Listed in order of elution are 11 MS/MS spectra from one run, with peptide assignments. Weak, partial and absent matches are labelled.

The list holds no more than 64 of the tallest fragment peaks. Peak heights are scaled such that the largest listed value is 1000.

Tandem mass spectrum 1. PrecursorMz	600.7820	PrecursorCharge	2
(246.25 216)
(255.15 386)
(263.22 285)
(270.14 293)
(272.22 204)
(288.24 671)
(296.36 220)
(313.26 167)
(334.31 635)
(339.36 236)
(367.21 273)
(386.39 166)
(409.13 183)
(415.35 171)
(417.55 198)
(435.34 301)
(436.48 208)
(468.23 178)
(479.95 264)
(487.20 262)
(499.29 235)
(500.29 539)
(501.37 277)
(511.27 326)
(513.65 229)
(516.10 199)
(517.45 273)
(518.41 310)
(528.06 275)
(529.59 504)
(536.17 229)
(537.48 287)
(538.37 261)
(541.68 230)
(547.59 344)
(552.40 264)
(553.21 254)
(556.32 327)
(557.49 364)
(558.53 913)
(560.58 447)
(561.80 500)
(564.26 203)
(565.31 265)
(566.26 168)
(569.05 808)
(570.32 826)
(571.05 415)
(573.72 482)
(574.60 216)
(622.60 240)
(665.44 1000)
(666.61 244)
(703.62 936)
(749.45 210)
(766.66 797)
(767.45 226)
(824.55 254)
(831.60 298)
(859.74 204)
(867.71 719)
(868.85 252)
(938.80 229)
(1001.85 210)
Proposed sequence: M[+15.9949]DATTPK[+43.0058]YSK (85%); or M[+15.9949]DATTPKYSK[+43.0058] (5%)
These differ only in where the modification sits.
Chemical formula: C50H81N13O19S
Fragment ions for the first candidate: {"665.44": "y5", "766.66": "y6", "867.71": "y7", "334.31": "b3", "518.41": "b5-18 or y9-18^2+", "435.34": "b4", "263.22": "b2", "868.85": "y7 iso1", "666.61": "y5 iso1", "938.80": "y8"}

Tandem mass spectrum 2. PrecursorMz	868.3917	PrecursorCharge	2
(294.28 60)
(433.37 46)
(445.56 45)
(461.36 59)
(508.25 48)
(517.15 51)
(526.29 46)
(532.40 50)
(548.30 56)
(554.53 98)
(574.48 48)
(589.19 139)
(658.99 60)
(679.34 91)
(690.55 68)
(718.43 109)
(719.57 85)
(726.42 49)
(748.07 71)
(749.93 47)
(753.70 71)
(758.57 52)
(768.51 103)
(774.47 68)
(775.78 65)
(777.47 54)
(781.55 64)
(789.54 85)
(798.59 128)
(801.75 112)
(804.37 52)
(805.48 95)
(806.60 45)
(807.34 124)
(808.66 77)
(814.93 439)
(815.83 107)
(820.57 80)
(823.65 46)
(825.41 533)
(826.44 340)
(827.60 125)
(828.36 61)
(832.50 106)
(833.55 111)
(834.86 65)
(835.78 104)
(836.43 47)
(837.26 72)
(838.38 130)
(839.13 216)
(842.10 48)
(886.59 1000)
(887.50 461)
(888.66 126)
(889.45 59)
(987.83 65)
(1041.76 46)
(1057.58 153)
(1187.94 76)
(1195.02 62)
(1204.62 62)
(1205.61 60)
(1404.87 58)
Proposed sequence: STDVEM[+15.9949]K[+43.0058]PAEANDAAK (40%)
Fragment ions: {"886.59": "y9", "887.50": "y9 iso1", "1057.58": "y10", "589.19": "y6", "833.55": "b7-17", "718.43": "y7", "832.50": "b7-18", "679.34": "b6", "789.54": "y8", "774.47": "y14^2+", "1204.62": "y11", "532.40": "b5"}

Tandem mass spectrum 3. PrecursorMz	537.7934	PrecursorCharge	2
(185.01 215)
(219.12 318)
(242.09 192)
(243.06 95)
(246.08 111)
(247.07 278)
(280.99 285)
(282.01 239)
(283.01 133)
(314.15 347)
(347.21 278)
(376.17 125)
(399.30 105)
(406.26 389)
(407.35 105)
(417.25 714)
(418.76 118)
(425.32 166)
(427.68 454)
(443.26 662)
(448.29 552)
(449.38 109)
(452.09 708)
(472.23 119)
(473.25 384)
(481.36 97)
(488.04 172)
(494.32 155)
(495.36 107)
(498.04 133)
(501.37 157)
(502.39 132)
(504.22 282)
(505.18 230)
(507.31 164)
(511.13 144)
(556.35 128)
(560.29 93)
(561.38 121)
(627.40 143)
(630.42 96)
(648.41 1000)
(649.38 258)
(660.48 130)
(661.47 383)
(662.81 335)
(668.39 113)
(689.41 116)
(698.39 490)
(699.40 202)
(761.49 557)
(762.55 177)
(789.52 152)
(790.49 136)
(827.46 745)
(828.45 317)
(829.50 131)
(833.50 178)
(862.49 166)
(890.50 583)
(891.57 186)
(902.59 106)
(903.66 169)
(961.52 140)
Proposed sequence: IASK[+43.0058]LAADDK (90%)
Chemical formula: C45H79N13O17
Fragment ions: {"443.26": "b4", "890.50": "y8", "448.29": "y4", "698.39": "b7", "314.15": "b6^2+", "185.01": "b2", "699.40": "b7 iso1", "891.57": "y8 iso1", "425.32": "b4-18", "627.40": "b6", "961.52": "y9", "556.35": "b5", "449.38": "y4 iso1", "481.36": "y9^2+"}

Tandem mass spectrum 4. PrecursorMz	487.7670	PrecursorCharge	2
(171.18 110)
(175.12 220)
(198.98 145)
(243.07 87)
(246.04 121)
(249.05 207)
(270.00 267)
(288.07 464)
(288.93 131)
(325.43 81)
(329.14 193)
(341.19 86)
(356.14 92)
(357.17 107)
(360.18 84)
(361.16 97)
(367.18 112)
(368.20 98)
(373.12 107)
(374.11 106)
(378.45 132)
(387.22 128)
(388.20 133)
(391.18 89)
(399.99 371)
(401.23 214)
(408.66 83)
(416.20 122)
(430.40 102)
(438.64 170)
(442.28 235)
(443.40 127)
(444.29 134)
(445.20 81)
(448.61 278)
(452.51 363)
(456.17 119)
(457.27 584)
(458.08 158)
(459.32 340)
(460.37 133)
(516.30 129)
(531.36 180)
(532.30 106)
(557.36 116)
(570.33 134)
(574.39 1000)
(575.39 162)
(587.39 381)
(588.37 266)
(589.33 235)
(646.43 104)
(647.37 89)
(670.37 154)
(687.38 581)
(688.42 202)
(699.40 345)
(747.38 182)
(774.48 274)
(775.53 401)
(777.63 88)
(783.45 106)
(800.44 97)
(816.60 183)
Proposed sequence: ASELDK[+43.0058]IR (75%)
Fragment ions: {"574.39": "y4", "687.38": "y5 or b6", "288.07": "b3 or y2", "452.51": "y7^2+", "459.32": "y3", "442.28": "y3-17", "175.12": "y1", "816.60": "y6", "575.39": "y4 iso1", "670.37": "y5-17 or b6-17", "460.37": "y3 iso1", "516.30": "b5", "557.36": "y4-17", "783.45": "b7-17", "800.44": "b7"}

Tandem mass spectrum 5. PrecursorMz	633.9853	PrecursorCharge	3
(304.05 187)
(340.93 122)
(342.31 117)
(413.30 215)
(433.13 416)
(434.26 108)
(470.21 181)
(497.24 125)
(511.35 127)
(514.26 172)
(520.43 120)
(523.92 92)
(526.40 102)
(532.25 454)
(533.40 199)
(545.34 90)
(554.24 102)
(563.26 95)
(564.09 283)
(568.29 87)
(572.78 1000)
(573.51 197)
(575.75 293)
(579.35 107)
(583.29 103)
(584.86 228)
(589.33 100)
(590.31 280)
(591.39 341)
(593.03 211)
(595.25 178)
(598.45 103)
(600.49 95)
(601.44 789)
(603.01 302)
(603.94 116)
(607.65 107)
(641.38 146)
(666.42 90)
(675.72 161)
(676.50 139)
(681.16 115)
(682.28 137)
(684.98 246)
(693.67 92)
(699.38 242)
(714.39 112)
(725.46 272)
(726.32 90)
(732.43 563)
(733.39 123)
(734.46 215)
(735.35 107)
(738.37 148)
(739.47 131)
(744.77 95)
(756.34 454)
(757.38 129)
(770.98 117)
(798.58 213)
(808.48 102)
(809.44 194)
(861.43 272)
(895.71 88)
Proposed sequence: VAK[+43.0058]ATGGAGPGEELSVEER (85%)
Chemical formula: C78H130N24O31
Fragment ions: {"572.78": "y10^2+", "601.44": "y11^2+", "732.43": "y6", "756.34": "b9", "532.25": "y4", "433.13": "y3", "861.43": "y7", "684.98": "b15^2+ or y14-18^2+", "699.38": "b8", "584.86": "b13^2+", "413.30": "b4", "734.46": "b16^2+", "533.40": "y4 iso1", "304.05": "y2", "514.26": "b5 or y4-18", "641.38": "b14^2+", "757.38": "b9 iso1", "733.39": "y6 iso1", "520.43": "b12^2+", "342.31": "b3", "434.26": "y3 iso1"}

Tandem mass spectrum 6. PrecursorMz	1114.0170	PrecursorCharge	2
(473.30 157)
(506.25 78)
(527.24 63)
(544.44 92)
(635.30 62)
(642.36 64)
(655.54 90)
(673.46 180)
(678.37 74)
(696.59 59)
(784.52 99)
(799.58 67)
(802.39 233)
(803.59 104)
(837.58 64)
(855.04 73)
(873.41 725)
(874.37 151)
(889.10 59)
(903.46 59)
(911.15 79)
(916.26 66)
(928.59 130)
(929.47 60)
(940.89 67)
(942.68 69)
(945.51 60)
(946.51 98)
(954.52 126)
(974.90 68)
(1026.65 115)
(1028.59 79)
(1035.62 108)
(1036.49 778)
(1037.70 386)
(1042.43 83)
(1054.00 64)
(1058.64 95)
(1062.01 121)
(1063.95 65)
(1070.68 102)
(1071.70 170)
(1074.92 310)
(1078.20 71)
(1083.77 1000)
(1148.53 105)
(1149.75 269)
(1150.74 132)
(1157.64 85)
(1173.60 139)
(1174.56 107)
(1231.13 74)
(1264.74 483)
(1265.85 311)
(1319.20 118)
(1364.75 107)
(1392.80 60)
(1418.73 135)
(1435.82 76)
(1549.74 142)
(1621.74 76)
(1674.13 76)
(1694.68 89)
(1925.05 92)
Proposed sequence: EFSAQDNK[+43.0058]DLYAEEAAVQR (80%); or [+43.0058]-EFSAQDNKDLYAEEAAVQR (10%)
These differ only in where the modification sits.
Fragment ions for the first candidate: {"1036.49": "y9", "873.41": "y8", "1264.74": "y11", "1265.85": "y11 iso1", "1149.75": "y10", "802.39": "y7", "673.46": "y6", "473.30": "y4", "874.37": "y8 iso1", "1549.74": "y13", "1173.60": "b10-18", "1418.73": "y12-17", "1150.74": "y10 iso1", "1174.56": "b10-18 iso1", "803.59": "y7 iso1", "946.51": "b8-17", "544.44": "y5", "1435.82": "y12", "678.37": "b6", "527.24": "y5-17", "945.51": "b8-18"}

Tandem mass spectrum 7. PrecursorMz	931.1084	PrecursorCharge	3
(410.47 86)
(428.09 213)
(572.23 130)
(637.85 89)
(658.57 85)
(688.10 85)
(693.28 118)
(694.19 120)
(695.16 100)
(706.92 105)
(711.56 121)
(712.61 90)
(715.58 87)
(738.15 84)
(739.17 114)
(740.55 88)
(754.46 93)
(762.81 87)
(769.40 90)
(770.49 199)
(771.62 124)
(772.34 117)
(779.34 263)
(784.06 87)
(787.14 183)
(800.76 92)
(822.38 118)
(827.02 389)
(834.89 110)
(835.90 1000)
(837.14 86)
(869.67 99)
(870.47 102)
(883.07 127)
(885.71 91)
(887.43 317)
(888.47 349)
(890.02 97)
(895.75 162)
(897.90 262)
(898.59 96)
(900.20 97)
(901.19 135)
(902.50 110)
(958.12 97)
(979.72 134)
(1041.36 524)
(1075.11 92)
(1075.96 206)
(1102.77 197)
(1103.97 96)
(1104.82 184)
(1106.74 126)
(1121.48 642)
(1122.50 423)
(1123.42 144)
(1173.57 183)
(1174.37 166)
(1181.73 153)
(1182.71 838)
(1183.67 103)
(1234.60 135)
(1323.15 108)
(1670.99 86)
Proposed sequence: LQ[+0.9840]DAYNEHPAFQAALPANQPDAPPSQ (55%); or LQDAYN[+0.9840]EHPAFQAALPANQPDAPPSQ (20%); or LQDAYNEHPAFQ[+0.9840]AALPANQPDAPPSQ (10%)
These differ only in where the modification sits.
Fragment ions for the first candidate: {"835.90": "b15^2+", "1182.71": "b22^2+", "1121.48": "y11", "1041.36": "b19^2+", "1122.50": "y11 iso1", "827.02": "b15-18^2+", "779.34": "b14^2+", "428.09": "y4", "770.49": "b14-18^2+", "1234.60": "y12", "694.19": "y7-17", "693.28": "y7-18", "822.38": "y8-17", "1323.15": "b25^2+"}

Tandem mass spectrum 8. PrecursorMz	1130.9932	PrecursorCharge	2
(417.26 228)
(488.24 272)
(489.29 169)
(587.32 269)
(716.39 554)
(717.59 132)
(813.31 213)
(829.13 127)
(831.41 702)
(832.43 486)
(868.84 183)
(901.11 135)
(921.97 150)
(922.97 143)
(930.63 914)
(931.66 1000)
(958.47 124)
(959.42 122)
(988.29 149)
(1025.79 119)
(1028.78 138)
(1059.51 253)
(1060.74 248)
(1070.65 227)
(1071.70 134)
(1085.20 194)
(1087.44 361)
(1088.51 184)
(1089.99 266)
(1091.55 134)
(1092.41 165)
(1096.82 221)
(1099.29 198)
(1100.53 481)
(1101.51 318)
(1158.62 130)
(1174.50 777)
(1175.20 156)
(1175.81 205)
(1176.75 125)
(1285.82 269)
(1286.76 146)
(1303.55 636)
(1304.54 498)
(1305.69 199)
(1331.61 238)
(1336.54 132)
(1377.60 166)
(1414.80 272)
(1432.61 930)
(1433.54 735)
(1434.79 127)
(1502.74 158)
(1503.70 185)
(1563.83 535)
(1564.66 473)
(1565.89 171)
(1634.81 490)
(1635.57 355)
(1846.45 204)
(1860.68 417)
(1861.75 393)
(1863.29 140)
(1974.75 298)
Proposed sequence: [+43.0058]-KDNPEAMEEDEVDEVAEIR (65%); or K[+43.0058]DNPEAMEEDEVDEVAEIR (20%)
These differ only in where the modification sits.
Fragment ions for the first candidate: {"1432.61": "y12", "930.63": "y8 or y16^2+", "1174.50": "y10", "1433.54": "y12 iso1", "831.41": "y7", "1303.55": "y11", "716.39": "y6", "1563.83": "y13", "1304.54": "y11 iso1", "1634.81": "y14", "832.43": "y7 iso1", "1564.66": "y13 iso1", "1860.68": "y16", "1861.75": "y16 iso1", "1087.44": "b9", "1974.75": "y17", "488.24": "y4", "587.32": "y5", "1059.51": "y9", "1331.61": "b11", "417.26": "y3", "813.31": "y7-18", "1088.51": "b9 iso1", "921.97": "y16-18^2+", "958.47": "b8"}

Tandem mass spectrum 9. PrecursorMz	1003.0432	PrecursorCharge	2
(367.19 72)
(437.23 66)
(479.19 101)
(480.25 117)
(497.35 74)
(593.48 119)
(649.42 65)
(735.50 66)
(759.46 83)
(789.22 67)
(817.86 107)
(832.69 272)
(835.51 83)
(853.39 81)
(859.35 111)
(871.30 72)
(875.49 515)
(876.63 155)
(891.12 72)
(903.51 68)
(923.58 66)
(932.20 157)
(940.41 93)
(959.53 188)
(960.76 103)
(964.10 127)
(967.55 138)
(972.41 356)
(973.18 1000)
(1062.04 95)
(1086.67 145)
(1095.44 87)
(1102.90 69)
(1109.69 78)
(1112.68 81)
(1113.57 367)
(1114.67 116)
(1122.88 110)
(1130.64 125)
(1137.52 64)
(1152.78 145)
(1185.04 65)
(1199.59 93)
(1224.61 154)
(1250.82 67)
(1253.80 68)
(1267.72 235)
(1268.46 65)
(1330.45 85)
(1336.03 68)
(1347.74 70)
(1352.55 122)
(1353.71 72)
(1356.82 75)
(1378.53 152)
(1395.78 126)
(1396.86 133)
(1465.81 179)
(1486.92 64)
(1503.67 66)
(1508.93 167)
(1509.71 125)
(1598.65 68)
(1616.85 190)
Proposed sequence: QALALLQDNYPEFIAK[+43.0058]K (85%)
Chemical formula: C92H145N23O27
Fragment ions: {"875.49": "y7", "1113.57": "b10-17", "1267.72": "y10", "1616.85": "b14", "1508.93": "y12", "876.63": "y7 iso1", "1152.78": "y9", "967.55": "b9", "1396.86": "y11 iso1", "1395.78": "y11", "1130.64": "b10", "593.48": "b6-17", "480.25": "b5-17", "1114.67": "b10-17 iso1", "835.51": "b8-18", "1112.68": "b10-18", "1356.82": "b12", "497.35": "b5", "367.19": "b4-17", "903.51": "y15^2+", "1250.82": "y10-17", "1503.67": "b13", "649.42": "y5", "1486.92": "b13-17"}

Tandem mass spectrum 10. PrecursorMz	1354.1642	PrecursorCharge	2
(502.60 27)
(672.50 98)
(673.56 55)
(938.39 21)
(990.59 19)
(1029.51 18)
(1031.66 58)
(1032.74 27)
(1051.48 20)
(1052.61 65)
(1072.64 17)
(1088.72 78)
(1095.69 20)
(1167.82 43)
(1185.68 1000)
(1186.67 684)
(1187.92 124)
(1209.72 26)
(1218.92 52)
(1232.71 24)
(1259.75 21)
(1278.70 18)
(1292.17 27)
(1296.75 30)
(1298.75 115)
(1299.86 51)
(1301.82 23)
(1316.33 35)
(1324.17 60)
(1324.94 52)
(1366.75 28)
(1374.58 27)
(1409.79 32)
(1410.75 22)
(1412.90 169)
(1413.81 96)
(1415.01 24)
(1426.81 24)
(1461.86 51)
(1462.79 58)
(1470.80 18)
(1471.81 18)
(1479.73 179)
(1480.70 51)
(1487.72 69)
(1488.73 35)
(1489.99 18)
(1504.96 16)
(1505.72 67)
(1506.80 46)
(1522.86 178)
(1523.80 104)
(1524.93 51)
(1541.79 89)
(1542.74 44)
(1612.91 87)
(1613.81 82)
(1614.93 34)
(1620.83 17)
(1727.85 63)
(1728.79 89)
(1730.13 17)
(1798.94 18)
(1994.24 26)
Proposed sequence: LDSFTSSK[+43.0058]ADAENLPGPFDGLDVLR (60%); or [+43.0058]-LDSFTSSKADAENLPGPFDGLDVLR (30%)
These differ only in where the modification sits.
Fragment ions for the first candidate: {"1185.68": "y11", "1186.67": "y11 iso1", "1522.86": "b14", "1412.90": "y13", "1298.75": "y12", "1523.80": "b14 iso1", "672.50": "y6", "1413.81": "y13 iso1", "1541.79": "y14", "1612.91": "y15", "1613.81": "y15 iso1", "1088.72": "y10", "1505.72": "b14-17", "1727.85": "y16", "1031.66": "y9", "673.56": "y6 iso1", "1299.86": "y12 iso1", "1506.80": "b14-17 iso1", "1542.74": "y14 iso1", "1167.82": "y11-18", "1409.79": "b13", "1032.74": "y9 iso1", "1410.75": "b13 iso1", "1095.69": "b10", "1798.94": "y17", "1278.70": "b12-17"}

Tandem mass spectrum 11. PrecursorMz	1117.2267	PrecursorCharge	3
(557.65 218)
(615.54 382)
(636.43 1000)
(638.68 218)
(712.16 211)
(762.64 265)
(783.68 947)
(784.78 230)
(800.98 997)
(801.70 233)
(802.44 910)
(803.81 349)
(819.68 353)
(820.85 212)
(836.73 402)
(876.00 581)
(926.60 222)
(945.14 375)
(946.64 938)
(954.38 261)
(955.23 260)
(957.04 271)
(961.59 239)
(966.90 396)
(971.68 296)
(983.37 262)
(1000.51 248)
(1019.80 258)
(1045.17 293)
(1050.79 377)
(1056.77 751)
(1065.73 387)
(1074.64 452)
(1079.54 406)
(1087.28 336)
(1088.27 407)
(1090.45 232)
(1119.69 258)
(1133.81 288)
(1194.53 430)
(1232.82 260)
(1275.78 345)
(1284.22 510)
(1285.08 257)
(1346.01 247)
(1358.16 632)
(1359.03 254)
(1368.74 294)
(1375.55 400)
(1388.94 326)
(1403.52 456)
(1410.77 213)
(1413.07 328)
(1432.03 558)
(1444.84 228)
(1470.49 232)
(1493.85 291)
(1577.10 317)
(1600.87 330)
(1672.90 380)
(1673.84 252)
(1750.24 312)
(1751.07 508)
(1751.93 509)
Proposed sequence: FATGINVFDPK[+43.0058]FNIAAPGADQSVYFPYTQK (35%)
Fragment ions: {"636.43": "y5", "800.98": "y14^2+", "783.68": "y6", "946.64": "y7", "1358.16": "b25^2+", "1284.22": "b24^2+", "836.73": "y15^2+", "1375.55": "y11", "1600.87": "y14", "954.38": "y25^3+", "784.78": "y6 iso1"}

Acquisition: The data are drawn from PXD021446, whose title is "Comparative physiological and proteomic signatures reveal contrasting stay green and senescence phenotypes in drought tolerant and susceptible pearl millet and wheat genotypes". Organisms in this study: Triticum aestivum and [Pennisetum] glaucum subsp. monodii. Recorded for this sample: extract: total protein, SDS-PAGE pre-fractionated, in-gel tryptic digest. The digesting enzyme was trypsin. Fragmentation: CID; instrument: LTQ Orbitrap Elite. Fragment tolerance: 0.5 m/z.